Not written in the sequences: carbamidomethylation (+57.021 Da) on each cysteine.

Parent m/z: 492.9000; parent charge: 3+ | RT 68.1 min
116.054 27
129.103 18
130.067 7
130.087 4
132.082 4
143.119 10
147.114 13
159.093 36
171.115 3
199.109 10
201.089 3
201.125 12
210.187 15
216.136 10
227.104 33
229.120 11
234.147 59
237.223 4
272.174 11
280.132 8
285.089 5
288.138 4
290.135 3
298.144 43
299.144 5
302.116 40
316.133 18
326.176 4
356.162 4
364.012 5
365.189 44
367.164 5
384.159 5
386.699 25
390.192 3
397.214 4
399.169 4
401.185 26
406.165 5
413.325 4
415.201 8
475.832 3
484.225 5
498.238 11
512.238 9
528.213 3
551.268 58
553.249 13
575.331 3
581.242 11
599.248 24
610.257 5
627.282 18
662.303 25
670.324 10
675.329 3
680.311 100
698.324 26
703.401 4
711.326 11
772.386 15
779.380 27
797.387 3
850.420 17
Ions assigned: y5 (680.311); y2 (234.147); y4 (551.268); y3 (365.189); internal PEA (298.144); b2 (302.116); Imm-W (159.093); internal PE (227.104); y6 (779.380); b3 (401.185); b6 (698.324); y5-H2O (662.303); internal EW (316.133); y1-H2O (129.103); b5 (627.282); y7 (850.420); y1 (147.114); internal VE-CO (201.125); b4 (498.238); internal VE (229.120); internal PE-CO (199.109); a6 (670.324); internal AV-CO (143.119); y2-H2O (216.136); internal PEA-H2O (280.132); internal VEW (415.201); internal EW-CO (288.138); internal VPE (326.176); y1-NH3 (130.087); internal VPEA (397.214); y6²⁺ (390.192); internal EA (201.089); b7 (797.387); internal AV (171.115)
Candidate: WDVPEAVEWMSK [high]
PTMs: none
Molecular formula: C68H97N15O20S
Theoretical neutral mass: 1475.6755 Da
Precursor mass error: +1.8 ppm
Intensity explained: 74%
Cleavages seen: 10 of 11
Residues whose order the peaks leave open: W1-D2

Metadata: The analysed material came from Homo sapiens. The digesting enzyme was trypsin. Which fragmentation method? HCD.